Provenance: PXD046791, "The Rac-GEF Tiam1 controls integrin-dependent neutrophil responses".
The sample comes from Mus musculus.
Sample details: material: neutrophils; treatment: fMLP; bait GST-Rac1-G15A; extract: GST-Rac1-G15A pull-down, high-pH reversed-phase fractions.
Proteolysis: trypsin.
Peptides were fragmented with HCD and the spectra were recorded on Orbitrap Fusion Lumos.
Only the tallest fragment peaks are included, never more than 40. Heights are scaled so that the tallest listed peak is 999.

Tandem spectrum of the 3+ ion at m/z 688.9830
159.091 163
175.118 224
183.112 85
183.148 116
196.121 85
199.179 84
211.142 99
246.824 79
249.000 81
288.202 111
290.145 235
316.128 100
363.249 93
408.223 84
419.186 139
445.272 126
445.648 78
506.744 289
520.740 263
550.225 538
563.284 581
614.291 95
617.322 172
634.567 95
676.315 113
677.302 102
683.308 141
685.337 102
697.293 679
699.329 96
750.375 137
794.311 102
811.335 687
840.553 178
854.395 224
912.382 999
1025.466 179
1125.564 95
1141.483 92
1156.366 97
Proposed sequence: [-17.0265]-QVDDRKEWLTNFMEDR
Assignment confidence: 99%
Other contenders: none
Error: -4.8 ppm
Protein: DNA topoisomerase 2-alpha (Top2a, Q01320)
Fragment matches:
159.091 163 immonium W
175.118 224 y1
183.112 85 a2
183.148 116 unknown
196.121 85 unknown
199.179 84 unknown
211.142 99 unknown
246.824 79 unknown
249.000 81 unknown
288.202 111 unknown
290.145 235 y2
316.128 100 int EW
363.249 93 unknown
408.223 84 unknown
419.186 139 y3
445.272 126 unknown
445.648 78 unknown
506.744 289 unknown
520.740 263 b8^2
550.225 538 y4
563.284 581 unknown
614.291 95 unknown
617.322 172 unknown
634.567 95 unknown
676.315 113 b11-NH3^2
677.302 102 unknown
683.308 141 precursor-NH3^3
685.337 102 unknown
697.293 679 y5
699.329 96 unknown
750.375 137 unknown
794.311 102 y6-NH3
811.335 687 y6
840.553 178 unknown
854.395 224 b7
912.382 999 y7
1025.466 179 y8
1125.564 95 unknown
1141.483 92 unknown
1156.366 97 unknown